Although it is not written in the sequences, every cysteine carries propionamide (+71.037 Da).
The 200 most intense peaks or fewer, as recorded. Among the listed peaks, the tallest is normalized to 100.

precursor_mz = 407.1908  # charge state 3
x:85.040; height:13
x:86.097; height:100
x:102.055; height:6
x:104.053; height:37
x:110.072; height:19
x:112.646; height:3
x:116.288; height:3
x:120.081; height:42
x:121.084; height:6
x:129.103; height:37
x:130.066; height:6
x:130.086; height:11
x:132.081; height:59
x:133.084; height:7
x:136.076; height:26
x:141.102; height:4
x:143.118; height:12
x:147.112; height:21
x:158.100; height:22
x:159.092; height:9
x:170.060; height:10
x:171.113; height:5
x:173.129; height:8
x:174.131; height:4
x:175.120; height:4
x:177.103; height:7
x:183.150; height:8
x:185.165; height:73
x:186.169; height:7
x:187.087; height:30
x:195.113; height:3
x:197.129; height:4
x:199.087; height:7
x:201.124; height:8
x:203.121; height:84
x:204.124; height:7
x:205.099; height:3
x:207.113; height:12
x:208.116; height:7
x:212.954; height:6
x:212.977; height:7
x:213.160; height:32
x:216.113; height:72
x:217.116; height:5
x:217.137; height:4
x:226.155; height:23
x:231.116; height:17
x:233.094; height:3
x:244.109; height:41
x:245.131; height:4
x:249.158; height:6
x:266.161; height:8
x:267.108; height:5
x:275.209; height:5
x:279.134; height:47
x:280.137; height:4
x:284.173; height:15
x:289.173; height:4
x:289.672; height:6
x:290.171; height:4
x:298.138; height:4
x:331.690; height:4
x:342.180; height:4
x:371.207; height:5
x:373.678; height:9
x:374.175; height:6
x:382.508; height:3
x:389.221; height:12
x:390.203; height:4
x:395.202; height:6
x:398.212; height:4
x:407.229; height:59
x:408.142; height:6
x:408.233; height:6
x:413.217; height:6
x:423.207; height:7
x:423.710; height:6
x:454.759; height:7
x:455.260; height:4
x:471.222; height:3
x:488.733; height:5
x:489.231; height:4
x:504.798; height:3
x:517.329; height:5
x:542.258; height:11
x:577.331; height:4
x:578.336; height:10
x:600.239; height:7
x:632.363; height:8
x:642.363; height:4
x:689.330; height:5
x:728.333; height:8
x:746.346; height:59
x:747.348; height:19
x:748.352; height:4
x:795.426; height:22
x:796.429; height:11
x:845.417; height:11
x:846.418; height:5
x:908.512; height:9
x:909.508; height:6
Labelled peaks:
  102.06 E immonium
  104.05 M immonium
  110.07 H immonium
  120.08 F immonium
  121.08 F immonium iso1
  129.10 y1-H2O
  130.09 y1-NH3
  147.11 y1
  159.09 W immonium
  207.11 y3++
  216.11 a2
  217.12 a2 iso1
  244.11 b2
  266.16 y2-H2O
  284.17 y2
  373.68 y6++
  395.20 y3-H2O
  413.22 y3
  423.21 y7++
  423.71 y7++ iso1
  488.73 y8++
  489.23 y8++ iso1
  542.26 y4
  689.33 y5
  728.33 y6-H2O
  746.35 y6
  747.35 y6 iso1
  748.35 y6 iso2
  845.42 y7
  846.42 y7 iso1
Proposed peptide: GWMVGFEEHK - firm
Error: +1.1 ppm
Bond coverage: 8 of 9
Precursor neutral mass: 1218.551 Da

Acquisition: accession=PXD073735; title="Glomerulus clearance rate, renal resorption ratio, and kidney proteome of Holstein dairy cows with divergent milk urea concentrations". The material is from Bos taurus. Experimental condition: strain: German Holstein; material: kidney cortex and medulla; medium: total mixed ration, 15% crude protein. Enzymatic digestion was performed using trypsin. Spectra from Q Exactive HF.